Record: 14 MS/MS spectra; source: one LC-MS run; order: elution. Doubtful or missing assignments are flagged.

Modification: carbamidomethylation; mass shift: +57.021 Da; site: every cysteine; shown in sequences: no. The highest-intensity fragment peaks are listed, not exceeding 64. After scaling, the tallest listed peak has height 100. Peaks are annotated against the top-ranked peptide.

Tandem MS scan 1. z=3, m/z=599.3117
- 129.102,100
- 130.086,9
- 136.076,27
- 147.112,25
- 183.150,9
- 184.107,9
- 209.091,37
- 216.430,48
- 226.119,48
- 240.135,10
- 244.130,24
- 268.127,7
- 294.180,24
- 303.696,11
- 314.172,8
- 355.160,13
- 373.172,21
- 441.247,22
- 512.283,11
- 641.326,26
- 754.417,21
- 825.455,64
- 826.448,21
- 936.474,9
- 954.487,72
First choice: unknown

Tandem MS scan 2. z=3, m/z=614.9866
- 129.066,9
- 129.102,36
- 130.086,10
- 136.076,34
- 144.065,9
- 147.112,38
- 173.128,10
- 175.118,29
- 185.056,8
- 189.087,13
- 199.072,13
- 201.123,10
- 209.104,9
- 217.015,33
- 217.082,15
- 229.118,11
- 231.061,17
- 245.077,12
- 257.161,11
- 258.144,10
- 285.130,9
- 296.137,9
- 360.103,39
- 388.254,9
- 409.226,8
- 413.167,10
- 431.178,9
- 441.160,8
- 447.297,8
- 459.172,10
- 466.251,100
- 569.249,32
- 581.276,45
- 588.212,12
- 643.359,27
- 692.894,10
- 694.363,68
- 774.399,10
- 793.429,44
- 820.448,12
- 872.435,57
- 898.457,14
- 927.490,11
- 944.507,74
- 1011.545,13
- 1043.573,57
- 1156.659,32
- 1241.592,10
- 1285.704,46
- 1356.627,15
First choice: unknown

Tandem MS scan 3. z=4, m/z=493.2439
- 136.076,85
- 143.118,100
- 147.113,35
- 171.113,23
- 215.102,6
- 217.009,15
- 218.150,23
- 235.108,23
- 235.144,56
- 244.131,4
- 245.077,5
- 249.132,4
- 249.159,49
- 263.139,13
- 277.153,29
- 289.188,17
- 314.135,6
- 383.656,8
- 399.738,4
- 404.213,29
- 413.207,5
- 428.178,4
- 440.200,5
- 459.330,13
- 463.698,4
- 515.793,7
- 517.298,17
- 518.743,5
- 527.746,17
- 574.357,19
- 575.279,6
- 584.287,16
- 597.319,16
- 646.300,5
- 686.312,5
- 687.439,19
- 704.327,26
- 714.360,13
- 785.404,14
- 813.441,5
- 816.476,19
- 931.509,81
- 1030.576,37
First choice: not identified

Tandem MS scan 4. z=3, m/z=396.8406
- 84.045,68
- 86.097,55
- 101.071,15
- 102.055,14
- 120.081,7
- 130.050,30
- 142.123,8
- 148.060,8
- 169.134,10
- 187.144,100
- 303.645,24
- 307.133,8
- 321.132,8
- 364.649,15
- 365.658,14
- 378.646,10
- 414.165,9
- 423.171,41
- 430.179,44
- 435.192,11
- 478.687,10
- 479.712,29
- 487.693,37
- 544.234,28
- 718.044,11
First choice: unknown

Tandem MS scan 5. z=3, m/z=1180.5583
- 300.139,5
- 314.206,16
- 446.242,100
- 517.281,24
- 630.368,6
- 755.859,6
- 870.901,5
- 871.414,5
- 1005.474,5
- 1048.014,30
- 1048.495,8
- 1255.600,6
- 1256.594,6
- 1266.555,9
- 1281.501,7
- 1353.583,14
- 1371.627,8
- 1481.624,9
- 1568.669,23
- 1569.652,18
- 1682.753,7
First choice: no peptide assigned

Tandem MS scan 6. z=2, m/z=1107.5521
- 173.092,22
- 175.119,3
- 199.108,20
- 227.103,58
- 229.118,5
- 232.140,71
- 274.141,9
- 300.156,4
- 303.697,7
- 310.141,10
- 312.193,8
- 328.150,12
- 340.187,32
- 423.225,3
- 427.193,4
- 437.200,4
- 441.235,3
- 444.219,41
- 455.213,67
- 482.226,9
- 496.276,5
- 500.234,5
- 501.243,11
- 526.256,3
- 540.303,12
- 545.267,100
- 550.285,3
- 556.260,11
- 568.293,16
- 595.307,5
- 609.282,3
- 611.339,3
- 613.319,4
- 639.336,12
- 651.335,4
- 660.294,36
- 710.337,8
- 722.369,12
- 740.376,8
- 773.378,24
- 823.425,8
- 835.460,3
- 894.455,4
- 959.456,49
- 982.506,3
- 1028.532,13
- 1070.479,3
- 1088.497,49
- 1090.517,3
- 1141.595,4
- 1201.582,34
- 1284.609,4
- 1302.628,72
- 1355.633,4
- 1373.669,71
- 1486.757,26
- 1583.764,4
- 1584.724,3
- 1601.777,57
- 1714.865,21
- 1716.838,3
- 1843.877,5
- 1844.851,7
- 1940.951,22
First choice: not identified

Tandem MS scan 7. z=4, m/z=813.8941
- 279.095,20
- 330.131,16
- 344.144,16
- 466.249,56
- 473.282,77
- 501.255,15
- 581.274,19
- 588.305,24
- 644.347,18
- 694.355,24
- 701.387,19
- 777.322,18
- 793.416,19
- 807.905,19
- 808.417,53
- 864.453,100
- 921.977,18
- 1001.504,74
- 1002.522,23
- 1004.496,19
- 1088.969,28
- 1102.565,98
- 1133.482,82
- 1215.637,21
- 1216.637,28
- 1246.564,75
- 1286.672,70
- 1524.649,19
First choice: no confident match

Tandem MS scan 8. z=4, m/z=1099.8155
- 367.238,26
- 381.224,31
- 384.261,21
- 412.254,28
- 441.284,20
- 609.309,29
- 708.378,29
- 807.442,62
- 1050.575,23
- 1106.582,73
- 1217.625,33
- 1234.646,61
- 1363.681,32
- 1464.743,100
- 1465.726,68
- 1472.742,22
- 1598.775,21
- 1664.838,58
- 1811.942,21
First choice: no peptide assigned

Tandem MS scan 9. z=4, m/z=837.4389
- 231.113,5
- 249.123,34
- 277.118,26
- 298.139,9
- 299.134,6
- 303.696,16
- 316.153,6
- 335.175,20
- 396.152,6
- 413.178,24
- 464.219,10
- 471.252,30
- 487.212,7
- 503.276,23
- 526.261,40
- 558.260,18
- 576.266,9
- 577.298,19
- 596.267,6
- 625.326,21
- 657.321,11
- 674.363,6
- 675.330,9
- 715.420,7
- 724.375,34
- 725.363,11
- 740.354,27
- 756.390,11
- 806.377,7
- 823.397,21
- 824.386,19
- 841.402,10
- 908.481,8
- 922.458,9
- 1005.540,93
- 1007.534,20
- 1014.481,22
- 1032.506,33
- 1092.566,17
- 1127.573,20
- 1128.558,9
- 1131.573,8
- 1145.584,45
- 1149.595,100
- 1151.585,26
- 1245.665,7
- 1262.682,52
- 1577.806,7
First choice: unassigned

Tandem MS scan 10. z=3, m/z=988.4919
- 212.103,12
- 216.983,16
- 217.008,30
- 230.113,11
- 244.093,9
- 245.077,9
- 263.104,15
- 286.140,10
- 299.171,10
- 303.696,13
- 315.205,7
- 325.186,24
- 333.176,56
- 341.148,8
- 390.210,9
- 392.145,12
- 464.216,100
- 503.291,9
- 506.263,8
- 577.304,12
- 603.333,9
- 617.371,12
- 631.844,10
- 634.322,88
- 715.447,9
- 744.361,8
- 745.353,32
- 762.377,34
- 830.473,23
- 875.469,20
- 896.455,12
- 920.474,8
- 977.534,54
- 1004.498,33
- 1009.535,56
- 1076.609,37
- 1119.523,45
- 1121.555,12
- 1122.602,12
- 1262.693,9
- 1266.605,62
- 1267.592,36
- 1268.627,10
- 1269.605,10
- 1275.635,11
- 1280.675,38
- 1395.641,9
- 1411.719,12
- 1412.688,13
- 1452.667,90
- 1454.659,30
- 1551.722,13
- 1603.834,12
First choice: no confident match

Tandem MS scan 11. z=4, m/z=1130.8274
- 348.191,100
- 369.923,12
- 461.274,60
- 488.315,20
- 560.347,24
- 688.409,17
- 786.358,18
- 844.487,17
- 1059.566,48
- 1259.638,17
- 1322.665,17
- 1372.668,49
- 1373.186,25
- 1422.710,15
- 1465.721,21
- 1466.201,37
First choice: unassigned

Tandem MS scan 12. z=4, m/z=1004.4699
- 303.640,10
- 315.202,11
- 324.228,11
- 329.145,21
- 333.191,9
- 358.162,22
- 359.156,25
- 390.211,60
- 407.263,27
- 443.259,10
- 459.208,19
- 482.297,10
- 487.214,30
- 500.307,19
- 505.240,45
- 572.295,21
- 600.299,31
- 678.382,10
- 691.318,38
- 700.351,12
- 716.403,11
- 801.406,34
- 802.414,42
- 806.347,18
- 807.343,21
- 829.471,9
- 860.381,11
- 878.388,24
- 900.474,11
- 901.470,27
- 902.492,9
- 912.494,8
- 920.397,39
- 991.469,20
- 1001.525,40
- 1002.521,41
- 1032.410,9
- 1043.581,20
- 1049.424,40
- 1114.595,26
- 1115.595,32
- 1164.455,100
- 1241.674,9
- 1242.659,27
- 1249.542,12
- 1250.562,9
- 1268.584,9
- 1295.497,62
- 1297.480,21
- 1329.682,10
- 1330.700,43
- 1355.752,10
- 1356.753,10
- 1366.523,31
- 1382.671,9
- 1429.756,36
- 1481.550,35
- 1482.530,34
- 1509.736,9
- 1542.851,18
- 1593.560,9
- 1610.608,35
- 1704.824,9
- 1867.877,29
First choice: no confident match
Several fragments fit a peptide of similar m/z: TLLTALDSNIAQLLIVSQLTVTQEQAPK [z=3] - y3 315.202, y4 443.259, b5 500.307, y7 801.406, y8 900.474, y9 1001.525, b12 1241.674

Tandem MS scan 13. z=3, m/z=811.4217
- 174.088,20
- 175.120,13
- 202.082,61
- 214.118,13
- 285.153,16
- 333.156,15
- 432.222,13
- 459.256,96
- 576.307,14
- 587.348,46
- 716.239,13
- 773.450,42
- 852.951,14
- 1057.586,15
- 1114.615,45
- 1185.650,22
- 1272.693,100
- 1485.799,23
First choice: none found

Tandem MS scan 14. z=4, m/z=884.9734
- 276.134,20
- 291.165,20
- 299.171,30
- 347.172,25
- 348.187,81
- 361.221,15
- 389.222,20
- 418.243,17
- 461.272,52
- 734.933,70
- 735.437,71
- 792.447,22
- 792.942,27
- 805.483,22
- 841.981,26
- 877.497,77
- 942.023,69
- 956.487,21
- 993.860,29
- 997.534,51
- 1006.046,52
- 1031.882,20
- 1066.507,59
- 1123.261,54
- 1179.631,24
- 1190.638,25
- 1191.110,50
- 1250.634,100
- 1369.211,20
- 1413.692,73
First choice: none found

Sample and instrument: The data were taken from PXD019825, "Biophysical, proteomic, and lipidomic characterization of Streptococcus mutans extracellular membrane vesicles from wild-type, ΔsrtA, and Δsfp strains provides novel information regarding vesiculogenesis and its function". Material from Streptococcus mutans serotype C was analysed. Recorded for this sample: material: cytoplasmic membrane; medium: Terleckyj defined medium; genotype: sfp deletion. enzyme=trypsin. Source instrument: Q Exactive HF.